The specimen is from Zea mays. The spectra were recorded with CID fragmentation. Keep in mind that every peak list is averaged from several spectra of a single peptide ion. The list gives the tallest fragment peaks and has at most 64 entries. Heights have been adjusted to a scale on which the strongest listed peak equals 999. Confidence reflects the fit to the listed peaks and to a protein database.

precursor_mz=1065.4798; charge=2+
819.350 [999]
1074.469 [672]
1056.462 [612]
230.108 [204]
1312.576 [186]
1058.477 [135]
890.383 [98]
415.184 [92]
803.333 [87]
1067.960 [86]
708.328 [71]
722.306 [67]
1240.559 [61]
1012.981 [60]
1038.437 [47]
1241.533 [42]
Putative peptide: PGGPSAPGSYGQPSAPGSYGQPN (highly likely, 90%)
Mods: none
Calculated mass: 2128.9450 Da
Fragment assignments: 230.108 y2; 415.184 y4; 722.306 y7; 819.350 y8; 890.383 y9; 1074.469 y11; 708.328 b9; 1056.462 b12; 1240.559 b14; 1241.533 y13-H2O; 1038.437 b12-H2O